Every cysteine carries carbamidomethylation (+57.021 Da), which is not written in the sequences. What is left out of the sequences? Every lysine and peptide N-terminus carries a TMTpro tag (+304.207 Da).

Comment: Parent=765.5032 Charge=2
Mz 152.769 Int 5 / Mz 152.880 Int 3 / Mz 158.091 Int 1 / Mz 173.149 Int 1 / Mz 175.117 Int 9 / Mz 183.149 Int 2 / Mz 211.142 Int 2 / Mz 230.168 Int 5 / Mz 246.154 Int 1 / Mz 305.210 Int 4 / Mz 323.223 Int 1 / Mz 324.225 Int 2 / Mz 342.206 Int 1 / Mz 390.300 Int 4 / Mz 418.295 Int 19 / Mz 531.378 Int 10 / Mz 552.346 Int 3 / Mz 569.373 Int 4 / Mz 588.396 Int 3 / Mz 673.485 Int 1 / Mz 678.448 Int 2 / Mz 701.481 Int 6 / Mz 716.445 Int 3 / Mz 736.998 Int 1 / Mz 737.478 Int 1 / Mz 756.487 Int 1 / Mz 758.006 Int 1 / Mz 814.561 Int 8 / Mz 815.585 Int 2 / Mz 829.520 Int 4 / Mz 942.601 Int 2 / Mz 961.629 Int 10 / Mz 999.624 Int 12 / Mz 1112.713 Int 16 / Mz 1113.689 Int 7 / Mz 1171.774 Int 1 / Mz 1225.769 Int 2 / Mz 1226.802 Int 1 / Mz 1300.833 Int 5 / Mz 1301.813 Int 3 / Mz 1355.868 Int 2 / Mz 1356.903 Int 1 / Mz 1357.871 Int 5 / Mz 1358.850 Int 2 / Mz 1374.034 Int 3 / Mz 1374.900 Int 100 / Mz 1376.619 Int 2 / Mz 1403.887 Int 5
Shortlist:
1. LLGLLFPLLAR (0.99)
Theoretical neutral mass: 1529.0030 Da | Matched intensity: 45% | Cleavages seen: 9 of 10 | From protein: Importin-4 (IPO4, Q8TEX9) | Observed mass: 1528.992 Da | Stretches of unproven order: P7-L8
Assignments: b1 at 418.295; y10 at 1112.713; y9 at 999.624; b2 at 531.378; b6 at 961.629; y1 at 175.117; b5 at 814.561; b4 at 701.481; a1 at 390.300; y5 at 569.373; y7 at 829.520; intact tag at 305.210; b3 at 588.396; y6 at 716.445; y5-17 at 552.346; internal PL-28 at 183.149; y8 at 942.601; internal PL at 211.142; internal PLL at 324.225; b10 at 1355.868; y2 at 246.154; y3-17 at 342.206; b8 at 1171.774; precursor-18^2+ at 756.487; y1-17 at 158.091; a4 at 673.485

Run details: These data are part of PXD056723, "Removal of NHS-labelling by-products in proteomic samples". The study covers Homo sapiens and Bos taurus. Experimental condition: strain: Expi293; material: cell line tryptic peptides; treatment: Tris quench. The proteins had been digested by trypsin. Instrument = Orbitrap Ascend; fragmentation = HCD.